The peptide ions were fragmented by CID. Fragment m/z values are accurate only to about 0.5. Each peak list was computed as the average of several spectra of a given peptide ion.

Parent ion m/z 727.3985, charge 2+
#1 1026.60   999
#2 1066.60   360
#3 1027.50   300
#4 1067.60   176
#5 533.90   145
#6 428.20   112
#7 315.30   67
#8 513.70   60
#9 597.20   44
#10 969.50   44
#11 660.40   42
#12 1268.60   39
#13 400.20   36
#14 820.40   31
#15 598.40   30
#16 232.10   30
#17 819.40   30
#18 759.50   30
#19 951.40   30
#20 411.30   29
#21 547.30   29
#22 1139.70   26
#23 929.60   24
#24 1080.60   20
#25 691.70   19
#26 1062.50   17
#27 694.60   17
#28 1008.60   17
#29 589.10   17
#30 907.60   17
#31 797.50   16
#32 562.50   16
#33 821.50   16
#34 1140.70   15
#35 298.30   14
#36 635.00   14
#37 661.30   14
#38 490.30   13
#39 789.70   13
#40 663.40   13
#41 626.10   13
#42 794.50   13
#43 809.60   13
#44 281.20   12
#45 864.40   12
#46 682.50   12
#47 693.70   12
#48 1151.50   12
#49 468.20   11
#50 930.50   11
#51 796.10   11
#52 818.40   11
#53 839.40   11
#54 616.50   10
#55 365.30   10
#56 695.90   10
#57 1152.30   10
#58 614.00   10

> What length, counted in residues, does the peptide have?
Residues: 14.

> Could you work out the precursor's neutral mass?
By the relation M = (m/z − 1.00728) × 2, M is 1452.782 Da.

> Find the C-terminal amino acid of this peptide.
Lysine (K).

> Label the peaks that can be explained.
y10 at 1026.60, y10 M+1 at 1027.50, b4 at 428.20, y10²⁺ at 513.70, y6 at 660.40, y12 at 1268.60, a4 at 400.20, b4-NH3 at 411.30, y5 at 547.30, y11 at 1139.70, y9 at 929.60, y11 M+1 at 1140.70, y6 M+1 at 661.30, y9 M+1 at 930.50

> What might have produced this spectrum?
GQEIPPATITLDAK
Confidence: 99%

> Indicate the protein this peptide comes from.
Translocation and assembly module subunit TamB (tamB, P39321), residues 397 to 410.

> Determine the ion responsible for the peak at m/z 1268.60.
The ion observed at m/z 1268.60 is y12. It represents the last 12 residues (EIPPATITLDAK), charge 1+.

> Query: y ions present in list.
y5, y6, y9, y10, y11 and y12.

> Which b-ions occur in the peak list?
b4.